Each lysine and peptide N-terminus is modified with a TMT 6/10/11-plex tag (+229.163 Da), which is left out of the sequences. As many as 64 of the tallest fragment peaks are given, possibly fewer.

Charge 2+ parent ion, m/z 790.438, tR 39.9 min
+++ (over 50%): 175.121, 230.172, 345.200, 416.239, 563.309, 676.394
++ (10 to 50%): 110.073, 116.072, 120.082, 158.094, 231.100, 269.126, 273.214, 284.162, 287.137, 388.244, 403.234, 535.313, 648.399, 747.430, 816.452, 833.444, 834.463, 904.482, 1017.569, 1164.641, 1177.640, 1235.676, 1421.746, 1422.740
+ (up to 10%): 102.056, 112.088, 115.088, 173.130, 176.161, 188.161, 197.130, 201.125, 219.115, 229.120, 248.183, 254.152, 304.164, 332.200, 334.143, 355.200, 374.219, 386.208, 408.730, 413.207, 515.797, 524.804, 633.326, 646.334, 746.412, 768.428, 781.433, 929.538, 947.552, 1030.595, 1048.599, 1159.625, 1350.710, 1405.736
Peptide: DAFLASLTEVER
Match confidence: very strong
Runners-up: n/a
Theoretical neutral mass: 1578.8456 Da
Cleavages seen: 11 of 11
Neutral mass: 1578.861 Da
Assignments: 175.12: y1, 345.20: b1, 563.31: b3, 676.39: b4, 230.17: tag ion, 416.24: b2, 747.43: b5, 1235.68: y11, 834.46: b6, 403.23: y3, 388.24: a2, 904.48: y8, 535.31: a3, 816.45: b6-H2O, 1017.57: y9, 1164.64: y10, 833.44: y7, 158.09: y1-NH3, 287.14: y2-NH3, 120.08: Imm-F, 231.10: int. TE, 1177.64: b9, 648.40: a4, 201.13: int. SL, 781.43: precursor-H2O^2+, 112.09: Imm-R-NH3, 386.21: y3-NH3, 229.12: int. EV, 947.55: b7, 304.16: y2, 332.20: int. AFL, 929.54: b7-H2O, 633.33: y5, 102.06: Imm-E, 173.13: int. SL-CO, 1030.60: b8-H2O, 746.41: y6, 1048.60: b8, 219.12: int. AF, 1159.63: b9-H2O

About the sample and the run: A single TMT-labelled proteomics run of an Erwinia sample, apparently testing acquisition settings (Top10 HCD, isolation width 2, stepped collision energy 45, 60 min gradient). Enzymatic digestion was performed using trypsin. Tandem mass spectra were obtained by HCD.